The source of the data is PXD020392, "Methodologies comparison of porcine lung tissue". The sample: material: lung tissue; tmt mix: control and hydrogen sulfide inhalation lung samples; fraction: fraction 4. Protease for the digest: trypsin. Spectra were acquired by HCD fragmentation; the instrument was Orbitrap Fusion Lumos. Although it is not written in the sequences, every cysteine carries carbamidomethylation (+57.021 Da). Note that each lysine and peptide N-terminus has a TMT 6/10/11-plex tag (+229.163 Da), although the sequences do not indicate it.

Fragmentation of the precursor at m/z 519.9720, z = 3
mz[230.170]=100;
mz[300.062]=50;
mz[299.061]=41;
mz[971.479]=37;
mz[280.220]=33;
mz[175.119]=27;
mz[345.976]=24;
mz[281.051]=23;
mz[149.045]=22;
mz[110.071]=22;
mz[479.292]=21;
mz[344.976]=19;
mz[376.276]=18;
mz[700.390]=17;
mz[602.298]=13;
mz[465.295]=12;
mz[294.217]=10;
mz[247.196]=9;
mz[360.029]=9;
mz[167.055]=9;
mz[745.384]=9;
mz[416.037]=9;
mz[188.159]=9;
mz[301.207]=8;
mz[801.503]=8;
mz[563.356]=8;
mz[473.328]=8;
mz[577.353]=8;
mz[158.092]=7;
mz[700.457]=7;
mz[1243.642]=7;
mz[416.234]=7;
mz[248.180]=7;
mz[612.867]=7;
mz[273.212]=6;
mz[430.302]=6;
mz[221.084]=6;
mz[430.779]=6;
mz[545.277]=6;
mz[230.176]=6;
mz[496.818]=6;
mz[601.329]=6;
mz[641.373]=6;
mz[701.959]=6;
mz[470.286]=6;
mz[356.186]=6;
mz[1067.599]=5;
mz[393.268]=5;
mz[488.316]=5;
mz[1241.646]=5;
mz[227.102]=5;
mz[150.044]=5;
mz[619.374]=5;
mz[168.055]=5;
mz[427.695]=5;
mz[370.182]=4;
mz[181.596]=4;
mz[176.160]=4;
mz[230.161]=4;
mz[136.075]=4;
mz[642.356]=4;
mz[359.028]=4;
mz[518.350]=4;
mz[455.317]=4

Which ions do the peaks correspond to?
175.119 y1 +R
601.329 y5
745.384 y7 +GS
971.479 y9 +PE
294.217 b1^2 +K
479.292 b5^2
577.353 b7^2 +PV
158.092 y1-NH3
470.286 b5-H2O^2
230.170 cleaved tag

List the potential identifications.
{"KPEGSPVTER": 0.99}